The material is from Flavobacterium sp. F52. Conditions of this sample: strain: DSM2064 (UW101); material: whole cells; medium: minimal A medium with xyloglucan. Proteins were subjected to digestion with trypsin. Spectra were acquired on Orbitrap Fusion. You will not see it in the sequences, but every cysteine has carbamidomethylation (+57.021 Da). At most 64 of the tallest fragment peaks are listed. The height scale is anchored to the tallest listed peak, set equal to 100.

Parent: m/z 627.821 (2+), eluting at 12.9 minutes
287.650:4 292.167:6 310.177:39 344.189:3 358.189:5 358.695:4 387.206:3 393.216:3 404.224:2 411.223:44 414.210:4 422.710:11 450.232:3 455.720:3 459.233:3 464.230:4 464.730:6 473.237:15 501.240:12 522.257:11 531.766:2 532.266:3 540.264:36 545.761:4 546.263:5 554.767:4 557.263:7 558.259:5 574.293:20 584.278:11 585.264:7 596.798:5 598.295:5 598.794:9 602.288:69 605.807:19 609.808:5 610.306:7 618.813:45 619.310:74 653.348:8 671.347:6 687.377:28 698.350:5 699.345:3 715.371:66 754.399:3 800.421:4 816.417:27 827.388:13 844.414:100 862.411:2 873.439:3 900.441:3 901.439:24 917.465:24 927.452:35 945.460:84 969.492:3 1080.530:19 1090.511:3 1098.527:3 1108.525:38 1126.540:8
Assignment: RETNTIETYK
Probability correct: 75%
Not ruled out: RETNTLETYK, 25%
I/L variants: identical fragment masses.
Precursor neutral mass: 1253.627 Da
What each peak is, assuming the first: 310.177 -> y2, 411.223 -> y3, 540.264 -> y4, 653.348 -> y5, 754.399 -> y6, 969.492 -> y8, 1098.527 -> y9, 501.240 -> b4, 602.288 -> b5, 715.371 -> b6, 358.189 -> b6++, 844.414 -> b7, 422.710 -> b7++, 945.460 -> b8, 473.237 -> b8++, 1108.525 -> b9, 554.767 -> b9++, 292.167 -> y2-H2O, 393.216 -> y3-H2O, 522.257 -> y4-H2O, 584.278 -> b5-H2O, 585.264 -> b5-NH3, 698.350 -> b6-NH3, 827.388 -> b7-NH3, 927.452 -> b8-H2O, 464.230 -> b8-H2O++, 1090.511 -> b9-H2O, 545.761 -> b9-H2O++, 574.293 -> a5, 687.377 -> a6, 816.417 -> a7, 917.465 -> a8, 1080.530 -> a9, 618.813 -> p-H2O++, 619.310 -> p-NH3++, 546.263 -> b9-H2O++ 13C